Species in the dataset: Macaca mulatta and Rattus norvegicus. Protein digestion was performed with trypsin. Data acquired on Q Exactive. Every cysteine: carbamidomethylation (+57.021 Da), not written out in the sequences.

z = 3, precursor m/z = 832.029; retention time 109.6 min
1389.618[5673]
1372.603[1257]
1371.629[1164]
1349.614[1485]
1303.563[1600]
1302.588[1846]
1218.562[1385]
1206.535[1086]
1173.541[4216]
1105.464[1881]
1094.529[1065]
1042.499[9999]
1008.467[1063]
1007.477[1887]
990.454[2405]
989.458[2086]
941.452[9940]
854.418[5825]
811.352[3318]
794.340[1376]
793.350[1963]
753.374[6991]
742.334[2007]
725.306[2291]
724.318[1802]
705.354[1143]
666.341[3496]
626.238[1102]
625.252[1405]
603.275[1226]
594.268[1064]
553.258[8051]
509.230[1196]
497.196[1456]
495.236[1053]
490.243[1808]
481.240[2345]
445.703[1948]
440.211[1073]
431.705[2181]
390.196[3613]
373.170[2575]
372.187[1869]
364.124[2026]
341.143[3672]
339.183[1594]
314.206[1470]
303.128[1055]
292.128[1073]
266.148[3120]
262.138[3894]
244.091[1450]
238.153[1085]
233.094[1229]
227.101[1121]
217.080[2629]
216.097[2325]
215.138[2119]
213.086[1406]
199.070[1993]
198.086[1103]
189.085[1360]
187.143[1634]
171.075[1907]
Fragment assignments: y2+ = 262.138; y3+ = 390.196; y4+ = 553.258; y5+ = 666.341; y6+ = 753.374; y7+ = 854.418; y8+ = 941.452; y9+ = 1042.499; y10+ = 1173.541; y11+ = 1302.588; y12+ = 1389.618; b2+ = 216.097; b3+ = 303.128; b7+ = 742.334; y3-H2O+ = 372.187; y3-NH3+ = 373.170; b2-H2O+ = 198.086; b2-NH3+ = 199.070; b5-H2O+ = 497.196; b6-H2O+ = 625.252; b6-NH3+ = 626.238; b7-H2O+ = 724.318; b7-NH3+ = 725.306; b8-H3PO4+ = 811.352; b10-H3PO4+ = 1007.477; internal TS-H2O = 171.075; internal TS = 189.085; internal PD = 213.086; internal SE = 217.080; internal MT = 233.094; internal DQ = 244.091; internal YQ = 292.128; internal PDQ = 341.143; internal VS[Phospho]P = 364.124; internal PDQV = 440.211
Putative peptide: QSSPDQVS[Phospho]PVSEMTSTSLYQDK 98%
Elemental formula: C100H161N26O44PS; Theoretical neutral mass: 2493.0618 Da; Intensity explained: 70%; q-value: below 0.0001; Measured neutral mass: 2493.065 Da